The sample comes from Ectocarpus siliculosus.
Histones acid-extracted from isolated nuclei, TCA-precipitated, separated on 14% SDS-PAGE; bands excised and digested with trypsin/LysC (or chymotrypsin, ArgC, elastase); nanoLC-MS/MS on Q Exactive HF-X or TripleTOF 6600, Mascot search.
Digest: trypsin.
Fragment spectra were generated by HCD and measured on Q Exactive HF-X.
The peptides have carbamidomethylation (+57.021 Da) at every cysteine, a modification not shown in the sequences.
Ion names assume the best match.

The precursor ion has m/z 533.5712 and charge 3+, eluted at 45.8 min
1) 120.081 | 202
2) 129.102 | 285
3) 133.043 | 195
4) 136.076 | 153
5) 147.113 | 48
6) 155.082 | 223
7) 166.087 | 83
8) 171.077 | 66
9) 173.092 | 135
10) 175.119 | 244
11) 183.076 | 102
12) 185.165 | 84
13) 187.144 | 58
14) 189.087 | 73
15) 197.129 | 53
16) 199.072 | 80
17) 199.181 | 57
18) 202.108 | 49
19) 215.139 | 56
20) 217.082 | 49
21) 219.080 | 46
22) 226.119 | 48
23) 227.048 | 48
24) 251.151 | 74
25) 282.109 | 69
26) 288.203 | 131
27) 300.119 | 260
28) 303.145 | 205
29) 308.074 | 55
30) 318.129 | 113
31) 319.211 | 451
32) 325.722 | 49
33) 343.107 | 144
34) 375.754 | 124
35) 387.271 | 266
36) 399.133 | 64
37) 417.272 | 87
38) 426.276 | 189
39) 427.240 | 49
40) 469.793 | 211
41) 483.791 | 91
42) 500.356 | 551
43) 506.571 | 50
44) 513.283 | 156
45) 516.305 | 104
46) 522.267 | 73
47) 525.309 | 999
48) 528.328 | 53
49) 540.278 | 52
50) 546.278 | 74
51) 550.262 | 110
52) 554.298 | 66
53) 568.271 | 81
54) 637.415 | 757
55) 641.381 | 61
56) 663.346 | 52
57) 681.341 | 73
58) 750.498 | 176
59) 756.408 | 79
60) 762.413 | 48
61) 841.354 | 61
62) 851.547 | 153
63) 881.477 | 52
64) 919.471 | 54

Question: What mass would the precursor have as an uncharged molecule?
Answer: In daltons, 1597.692, from (m/z − 1.00728) × 3.

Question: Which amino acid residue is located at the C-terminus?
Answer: Phenylalanine [F].

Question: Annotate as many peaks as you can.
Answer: 166.087 [y1 +F], 303.145 [y2 +H], 513.283 [y4 +PI], 641.381 [y5 +K], 756.408 [y6 +D], 919.471 [y7 +Y], 546.278 [y9 2+ +AT], 183.076 [b2-H2O], 343.107 [b3-H2O], 173.092 [a2], 120.081 [Imm-F], 133.043 [Imm-C(cam)], 136.076 [Imm-Y]

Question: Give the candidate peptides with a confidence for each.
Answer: EACM(+15.99)ATYDKPIHF
Est. probability: 0.99

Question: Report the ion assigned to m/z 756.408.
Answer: The ion observed at m/z 756.408 is y6. It represents the last 6 residues (DKPIHF), charge 1+.

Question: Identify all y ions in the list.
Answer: y1, y2, y4, y5, y6, y7 and y9.

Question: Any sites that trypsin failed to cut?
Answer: The peptide contains none.